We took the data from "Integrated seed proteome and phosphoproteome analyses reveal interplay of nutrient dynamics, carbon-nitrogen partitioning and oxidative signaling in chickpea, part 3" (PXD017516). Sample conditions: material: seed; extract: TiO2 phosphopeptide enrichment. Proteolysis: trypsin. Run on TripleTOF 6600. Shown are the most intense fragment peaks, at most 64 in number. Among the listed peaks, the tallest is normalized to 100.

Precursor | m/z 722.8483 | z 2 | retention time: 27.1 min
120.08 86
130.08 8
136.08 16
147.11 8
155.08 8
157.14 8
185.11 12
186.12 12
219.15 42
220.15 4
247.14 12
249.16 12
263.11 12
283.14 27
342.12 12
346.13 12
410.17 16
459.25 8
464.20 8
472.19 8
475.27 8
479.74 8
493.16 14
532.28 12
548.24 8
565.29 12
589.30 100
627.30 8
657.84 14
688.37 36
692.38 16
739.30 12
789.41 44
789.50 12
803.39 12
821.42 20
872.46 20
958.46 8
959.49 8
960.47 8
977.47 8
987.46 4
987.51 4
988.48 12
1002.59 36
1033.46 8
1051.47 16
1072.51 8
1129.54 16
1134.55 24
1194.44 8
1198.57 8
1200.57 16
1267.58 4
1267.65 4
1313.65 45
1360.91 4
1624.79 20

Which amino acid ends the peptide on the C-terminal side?
Arginine [R].

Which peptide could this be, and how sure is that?
VFFDM[Oxidation]TVGGTAAGR [firm]

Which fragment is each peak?
120.08  immonium F
219.15  a2
247.14  b2
410.17  int FFD
475.27  y5
532.28  y6
589.30  y7
688.37  y8
739.30  b6-H2O
789.41  y9
872.46  y10-CH4SO
1033.46  y11-H2O
1051.47  y11
1134.55  y12-CH4SO
1198.57  y12

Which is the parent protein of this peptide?
Peptidyl-prolyl cis-trans isomerase (PPI, A0A3Q7K7A2), residues 6 to 19.

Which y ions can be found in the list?
y5, y6, y7, y8, y9, y11 and y12.